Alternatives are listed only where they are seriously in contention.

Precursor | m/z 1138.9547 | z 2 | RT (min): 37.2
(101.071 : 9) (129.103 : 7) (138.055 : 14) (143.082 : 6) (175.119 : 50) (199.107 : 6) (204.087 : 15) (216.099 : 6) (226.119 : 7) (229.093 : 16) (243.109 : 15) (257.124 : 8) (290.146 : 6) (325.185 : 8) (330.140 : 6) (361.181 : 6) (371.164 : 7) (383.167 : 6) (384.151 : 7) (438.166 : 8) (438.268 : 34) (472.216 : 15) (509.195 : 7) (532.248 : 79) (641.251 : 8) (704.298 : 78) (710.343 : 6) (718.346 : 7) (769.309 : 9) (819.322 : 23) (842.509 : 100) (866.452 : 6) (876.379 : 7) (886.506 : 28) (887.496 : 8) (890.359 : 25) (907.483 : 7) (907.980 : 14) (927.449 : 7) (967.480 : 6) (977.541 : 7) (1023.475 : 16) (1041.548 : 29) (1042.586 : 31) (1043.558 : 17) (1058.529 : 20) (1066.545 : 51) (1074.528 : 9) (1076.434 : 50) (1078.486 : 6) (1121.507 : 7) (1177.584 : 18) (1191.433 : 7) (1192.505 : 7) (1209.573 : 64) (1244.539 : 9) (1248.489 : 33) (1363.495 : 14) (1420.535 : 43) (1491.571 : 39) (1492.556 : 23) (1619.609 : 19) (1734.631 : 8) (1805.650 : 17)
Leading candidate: AANNTADGAAGDGDWADGN(deam)GNADR - almost certain, 98%
PTMs: deamidation on N19 | Calculated monoisotopic mass: 2275.8962 Da | Error: -0.6 ppm | Intensity explained: 46% | Bonds covered: 18 of 23 | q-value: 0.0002 | Precursor neutral mass: 2275.895 Da | Order not fixed by the main ion series: G8-A9, G13-D14, G18-N19, G20-N21
Matched peaks: 143.082: b2; 175.119: y1; 216.099: NT internal; 229.093: NN internal; 243.109: GNA internal; 257.124: b3; 290.146: y2; 330.140: NNT internal; 361.181: y3; 371.164: b4; 472.216: b5; 532.248: y5; 641.251: b7-17; 704.298: y7; 769.309: b9-17; 819.322: y8; 890.359: y9; 1076.434: y10; 1248.489: y12; 1363.495: y13; 1420.535: y14; 1491.571: y15; 1619.609: y17; 1734.631: y18

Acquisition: The sample derives from Drosophila melanogaster. Peptides were produced with trypsin as the protease. Precursors were fragmented using HCD; instrument: Q Exactive.